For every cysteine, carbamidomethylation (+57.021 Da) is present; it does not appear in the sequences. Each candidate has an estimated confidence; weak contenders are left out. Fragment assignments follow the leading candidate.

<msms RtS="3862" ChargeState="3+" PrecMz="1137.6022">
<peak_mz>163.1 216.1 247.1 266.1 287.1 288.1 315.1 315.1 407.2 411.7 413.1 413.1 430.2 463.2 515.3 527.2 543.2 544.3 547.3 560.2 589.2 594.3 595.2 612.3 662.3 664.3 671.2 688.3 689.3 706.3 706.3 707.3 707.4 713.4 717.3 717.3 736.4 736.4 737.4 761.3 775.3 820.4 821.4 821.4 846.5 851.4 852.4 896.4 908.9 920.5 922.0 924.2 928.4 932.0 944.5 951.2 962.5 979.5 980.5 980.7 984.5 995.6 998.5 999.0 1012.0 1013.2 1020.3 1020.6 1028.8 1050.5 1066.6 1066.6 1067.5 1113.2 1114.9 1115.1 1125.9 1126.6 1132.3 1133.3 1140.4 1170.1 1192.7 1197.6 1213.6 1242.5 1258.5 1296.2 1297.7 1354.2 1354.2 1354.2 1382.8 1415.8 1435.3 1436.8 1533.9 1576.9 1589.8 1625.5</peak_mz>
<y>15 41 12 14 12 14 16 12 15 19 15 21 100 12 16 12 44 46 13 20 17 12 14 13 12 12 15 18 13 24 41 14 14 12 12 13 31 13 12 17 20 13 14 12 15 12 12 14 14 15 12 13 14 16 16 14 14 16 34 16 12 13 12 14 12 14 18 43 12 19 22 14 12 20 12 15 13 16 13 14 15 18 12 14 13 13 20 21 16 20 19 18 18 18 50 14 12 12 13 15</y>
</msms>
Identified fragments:
y6+ 736.4
y8+ 979.5
y9+ 1050.5
y10+ 1197.6
y18++ 1020.6
y23++ 1296.2
b2+ 216.1
b3+ 315.1
b4+ 430.2
b5+ 543.2
b6+ 706.3
b7+ 820.4
b11+ 1258.5
b16++ 908.9
y8-NH3+ 962.5
b4-NH3+ 413.1
b6-H2O+ 688.3
a3+ 287.1
a5+ 515.3
b6+ iso1 707.3
Possible identities:
* TNVDLYNGSM[+15.9949]FLLFIATLALFAGWLHLEPK (90%)
Theoretical neutral mass: 3409.7785 Da | Mass error: +1.8 ppm | Matched intensity: 30% | Cleavages seen: 13 of 29 | Source protein: Photosystem I P700 chlorophyll a apoprotein A2 (psaB, P19431) | Position in protein: 131-160 | Order taken from the database: T1-N2, G8-F11, L13-A16, T17-L20, G23-W24, L25-K30

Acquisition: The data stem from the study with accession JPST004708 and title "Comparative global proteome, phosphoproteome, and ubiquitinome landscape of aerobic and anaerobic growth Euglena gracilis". The sample comes from Euglena gracilis. Experimental condition: strain: NIES-48; material: cells; treatment: aerobic; medium: nitrogen-free modified Cramer-Myers medium pH 3.5; extract: K-epsilon-GG ubiquitin remnant peptide enrichment; method: timsTOF HT, 60 min gradient, DDA. The peptides result from digestion with trypsin. The fragment scans are low resolution (about ±0.5 m/z).